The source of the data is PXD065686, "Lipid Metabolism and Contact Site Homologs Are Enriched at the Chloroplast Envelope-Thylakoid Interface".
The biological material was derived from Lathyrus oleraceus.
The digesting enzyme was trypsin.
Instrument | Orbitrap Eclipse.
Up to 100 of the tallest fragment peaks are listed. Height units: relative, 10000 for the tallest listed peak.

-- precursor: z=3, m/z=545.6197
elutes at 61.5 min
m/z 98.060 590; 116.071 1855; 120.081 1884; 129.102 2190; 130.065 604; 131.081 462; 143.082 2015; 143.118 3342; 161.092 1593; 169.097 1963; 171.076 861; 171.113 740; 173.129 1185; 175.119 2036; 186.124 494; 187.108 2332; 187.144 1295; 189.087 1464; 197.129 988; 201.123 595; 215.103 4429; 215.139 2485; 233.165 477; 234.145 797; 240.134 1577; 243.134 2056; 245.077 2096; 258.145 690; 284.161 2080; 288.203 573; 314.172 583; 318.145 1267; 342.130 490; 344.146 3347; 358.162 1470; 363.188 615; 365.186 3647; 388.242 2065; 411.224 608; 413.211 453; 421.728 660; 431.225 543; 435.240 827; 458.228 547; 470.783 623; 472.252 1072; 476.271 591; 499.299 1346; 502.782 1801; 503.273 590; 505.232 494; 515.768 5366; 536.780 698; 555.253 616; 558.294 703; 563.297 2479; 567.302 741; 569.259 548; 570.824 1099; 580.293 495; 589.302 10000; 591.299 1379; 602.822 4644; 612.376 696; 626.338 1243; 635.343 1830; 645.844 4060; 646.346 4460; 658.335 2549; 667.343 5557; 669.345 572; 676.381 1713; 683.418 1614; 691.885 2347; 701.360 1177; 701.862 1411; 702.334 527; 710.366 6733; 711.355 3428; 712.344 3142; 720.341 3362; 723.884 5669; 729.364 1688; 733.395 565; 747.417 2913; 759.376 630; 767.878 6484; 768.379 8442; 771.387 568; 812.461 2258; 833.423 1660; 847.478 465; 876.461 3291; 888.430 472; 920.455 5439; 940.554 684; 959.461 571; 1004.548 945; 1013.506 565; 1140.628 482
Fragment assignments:
ion	m/z
y1+ +R	175.119
y2+ +L	288.203
y3+ +M(+15.99)	435.240
y4+ +Q	563.297
y5+ +L	676.381
y6+ +A	747.417
y7+ +E	876.461
y8+ +K	1004.548
y8++	502.782
y9++ +E	567.302
y10++ +A	602.822
y11++ +E	667.343
y12++ +L	723.884
b2+ +ST	189.087
b8+	888.430
b9+ +A	959.461
b10++ +L	536.780
y4-CH4SO+	499.299
y6-CH4SO+	683.418
y7-CH4SO+	812.461
y8-CH4SO+	940.554
y8-CH4SO++	470.783
y9-H2O++	558.294
y10-CH4SO++	570.824
y11-CH4SO++	635.343
y11-H2O++	658.335
y12-CH4SO++	691.885
b2-H2O+	171.076
b3-H2O+	284.161
a2+	161.092
internal-LEA	314.172
internal-EAEK	458.228
Peptide: STLEAEKEALQM(+15.99)LR - 99%
Mods: oxidation on M12
Mass error: +1.7 ppm
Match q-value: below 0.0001
From protein: SLH domain-containing protein (KIW84_022914, A0A9D4YFH8)
Residues: 484-497
Measured neutral mass: 1633.837 Da
Stretches of unproven order: S1-T2